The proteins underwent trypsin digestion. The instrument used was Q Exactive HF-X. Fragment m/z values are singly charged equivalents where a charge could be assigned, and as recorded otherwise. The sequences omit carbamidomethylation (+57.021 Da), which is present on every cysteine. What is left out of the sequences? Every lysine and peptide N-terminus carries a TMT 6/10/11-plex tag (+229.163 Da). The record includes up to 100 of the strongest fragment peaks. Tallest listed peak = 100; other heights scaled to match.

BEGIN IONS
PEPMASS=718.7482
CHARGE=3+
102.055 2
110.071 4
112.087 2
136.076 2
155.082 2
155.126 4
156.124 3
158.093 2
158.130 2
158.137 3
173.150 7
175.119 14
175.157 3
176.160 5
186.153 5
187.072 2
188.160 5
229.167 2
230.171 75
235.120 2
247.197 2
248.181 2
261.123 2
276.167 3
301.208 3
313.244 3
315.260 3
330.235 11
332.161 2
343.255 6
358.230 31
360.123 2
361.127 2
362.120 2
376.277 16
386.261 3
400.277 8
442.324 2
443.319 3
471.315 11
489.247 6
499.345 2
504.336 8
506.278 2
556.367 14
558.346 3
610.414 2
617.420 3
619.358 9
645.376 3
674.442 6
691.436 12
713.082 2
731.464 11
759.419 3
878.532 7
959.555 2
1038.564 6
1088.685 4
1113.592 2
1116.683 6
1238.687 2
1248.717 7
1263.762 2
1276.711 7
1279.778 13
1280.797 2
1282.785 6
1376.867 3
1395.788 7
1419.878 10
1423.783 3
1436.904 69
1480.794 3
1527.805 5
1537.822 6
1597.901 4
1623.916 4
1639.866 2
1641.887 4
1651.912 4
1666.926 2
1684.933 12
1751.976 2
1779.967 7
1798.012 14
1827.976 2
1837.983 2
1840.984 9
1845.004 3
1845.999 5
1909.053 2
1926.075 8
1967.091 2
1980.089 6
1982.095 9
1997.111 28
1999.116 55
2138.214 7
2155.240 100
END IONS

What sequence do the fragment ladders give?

The precursor ion (m/z 718.7482, charge 3+) has a neutral mass of 2153.223 Da.

y series, C-terminal residue first, counted from water plus a proton (19.018):
y1 376.277: +357.259 = K(+229.16)
y2 504.336: +128.059 = Q
y3 617.420: +113.084 = L/I
y4 674.442: +57.022 = G
y5 731.464: +57.022 = G
y6 878.532: +147.068 = F
y7 1038.564: +160.032 = C(+57.02)
MH+ minus the last y ion: 1115.67 = residues left unassigned

Stepping through the b ions from the N-terminus, beginning from a proton (1.007):
b1 358.230: +357.223 = Q with the terminal +229.16
b2 471.315: +113.085 = L/I
b3 558.346: +87.031 = S
b4 645.376: +87.030 = S
b5 759.419: +114.043 = N
b6 1116.683: +357.264 = K(+229.16)
b7 1276.711: +160.028 = C(+57.02)
b8 1423.783: +147.072 = F
b9 1480.794: +57.011 = G
b10 1537.822: +57.028 = G
From the last b ion up to MH+ less water: 598.40 = residues left unassigned

The matched peptide is QISSNKCFGGLQK, calculated mass 2153.224 Da. These steps cannot tell L from I.

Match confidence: firm
Matched peaks:
m/z 230.171: whole tag
m/z 330.235: a1
m/z 358.230: b1
m/z 376.277: y1
m/z 443.319: a2
m/z 471.315: b2
m/z 504.336: y2
m/z 558.346: b3
m/z 617.420: y3
m/z 645.376: b4
m/z 674.442: y4
m/z 731.464: y5
m/z 759.419: b5
m/z 878.532: y6
m/z 1038.564: y7
m/z 1088.685: a6
m/z 1116.683: b6
m/z 1248.717: a7
m/z 1276.711: b7
m/z 1395.788: a8
m/z 1423.783: b8
m/z 1480.794: b9
m/z 1537.822: b10